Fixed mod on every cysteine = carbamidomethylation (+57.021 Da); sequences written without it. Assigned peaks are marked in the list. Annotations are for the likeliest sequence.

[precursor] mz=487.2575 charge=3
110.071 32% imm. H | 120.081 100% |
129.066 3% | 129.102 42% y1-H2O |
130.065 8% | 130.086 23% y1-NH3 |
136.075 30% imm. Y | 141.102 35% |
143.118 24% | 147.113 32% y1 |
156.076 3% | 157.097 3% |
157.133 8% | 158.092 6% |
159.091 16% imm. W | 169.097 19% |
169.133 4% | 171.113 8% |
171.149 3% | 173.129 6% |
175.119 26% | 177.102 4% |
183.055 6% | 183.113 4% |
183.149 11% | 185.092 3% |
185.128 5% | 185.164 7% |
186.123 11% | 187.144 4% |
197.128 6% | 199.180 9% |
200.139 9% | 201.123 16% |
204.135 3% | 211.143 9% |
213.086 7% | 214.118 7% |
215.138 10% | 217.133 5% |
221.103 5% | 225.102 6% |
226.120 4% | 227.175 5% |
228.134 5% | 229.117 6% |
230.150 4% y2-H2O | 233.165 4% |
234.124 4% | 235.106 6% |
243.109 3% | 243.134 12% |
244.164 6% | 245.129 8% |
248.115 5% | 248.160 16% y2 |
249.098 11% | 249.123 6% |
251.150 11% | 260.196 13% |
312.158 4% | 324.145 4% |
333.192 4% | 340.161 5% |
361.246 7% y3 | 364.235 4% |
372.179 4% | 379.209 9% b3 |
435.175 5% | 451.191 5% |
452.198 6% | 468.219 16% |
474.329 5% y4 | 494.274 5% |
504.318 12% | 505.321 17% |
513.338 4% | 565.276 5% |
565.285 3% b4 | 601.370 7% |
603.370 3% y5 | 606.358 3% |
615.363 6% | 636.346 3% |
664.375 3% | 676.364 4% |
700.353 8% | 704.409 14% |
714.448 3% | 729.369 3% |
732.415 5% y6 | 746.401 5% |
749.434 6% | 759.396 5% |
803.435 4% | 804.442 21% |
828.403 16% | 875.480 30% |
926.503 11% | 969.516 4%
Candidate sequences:
#1 LQHWYEELLTK (98%)
Modified residues: none | Precursor mass error: -0.0 ppm | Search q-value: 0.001 | Stretches of unproven order: L1-H3

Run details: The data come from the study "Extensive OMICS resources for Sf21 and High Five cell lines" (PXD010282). Species in the dataset: Spodoptera frugiperda and Trichoplusia ni. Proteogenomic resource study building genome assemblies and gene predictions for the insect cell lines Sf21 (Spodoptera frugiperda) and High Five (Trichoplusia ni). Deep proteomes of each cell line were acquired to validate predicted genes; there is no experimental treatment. The sample: strain: Sf21; material: cells; extract: tryptic peptides, high pH reversed-phase prefractionated; method: MaxQuant Andromeda peak list, HCD FTMS. Digestion was done with trypsin. Multiply charged fragments may be listed at their singly charged m/z, since the data were charge-deconvoluted.